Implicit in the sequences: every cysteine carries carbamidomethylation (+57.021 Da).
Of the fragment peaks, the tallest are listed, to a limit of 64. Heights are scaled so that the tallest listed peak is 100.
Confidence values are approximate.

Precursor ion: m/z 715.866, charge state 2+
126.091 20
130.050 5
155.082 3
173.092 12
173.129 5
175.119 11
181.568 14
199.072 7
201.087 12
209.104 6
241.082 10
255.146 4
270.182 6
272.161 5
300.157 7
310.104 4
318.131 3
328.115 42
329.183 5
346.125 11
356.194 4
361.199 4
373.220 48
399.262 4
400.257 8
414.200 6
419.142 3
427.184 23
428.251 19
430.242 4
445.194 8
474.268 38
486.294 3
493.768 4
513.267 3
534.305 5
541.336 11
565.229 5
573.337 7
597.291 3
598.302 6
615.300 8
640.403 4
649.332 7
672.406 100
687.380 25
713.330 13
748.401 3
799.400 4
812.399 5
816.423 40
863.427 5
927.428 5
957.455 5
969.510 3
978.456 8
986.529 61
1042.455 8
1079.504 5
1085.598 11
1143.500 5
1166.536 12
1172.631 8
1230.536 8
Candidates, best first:
1. (ac)-SESVK(ac)ENVTPTR (0.99)
Mods: acetylation on the N-terminus and acetylation on K5
Formula: C59H99N17O24
Calculated monoisotopic mass: 1429.7049 Da
Share of listed intensity explained: 57%
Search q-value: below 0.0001
Taxon: Saccharomyces cerevisiae
Measured neutral mass: 1429.717 Da
Residues the ladder does not order: P10-T11
Identified fragments:
986.529  y8
373.220  y3
328.115  b3-H2O
816.423  y7
474.268  y4
687.380  y6
427.184  b4-H2O
126.091  Imm-K(ac)-NH3
175.119  y1
346.125  b3
1085.598  y9
241.082  b2-H2O
445.194  b4
615.300  b5
1172.631  y10
573.337  y5
300.157  internal K(ac)E
414.200  internal K(ac)EN
270.182  internal VK(ac)
957.455  b8
272.161  internal K(ac)E-CO
130.050  b1
356.194  y3-NH3
799.400  y7-NH3
493.768  y8++
597.291  b5-H2O
513.267  internal VK(ac)EN
969.510  y8-NH3
318.131  a3
Likely co-fragmented peptide: AESTDDVDYIM(ox)R, charge 2, m/z 715.81; its peaks: b2 201.087, y4 598.302, y5 713.330, y6 812.399, y7 927.428, y8 1042.455, y9 1143.500, y10 1230.536

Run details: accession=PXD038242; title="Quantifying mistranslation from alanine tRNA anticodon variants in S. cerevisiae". organism=Saccharomyces cerevisiae. Bead-beating lysis, reduction/alkylation, LysC digestion (or Sulfo-NHS acetylation plus trypsin for Lys variants), C18 stage-tip desalting; C18 nanoLC 95-min gradient, Orbitrap Eclipse data-dependent HCD MS/MS. Conditions of this sample: material: cells; medium: medium lacking leucine and uracil. Digest: trypsin. Instrument and fragmentation method: Orbitrap Eclipse, HCD.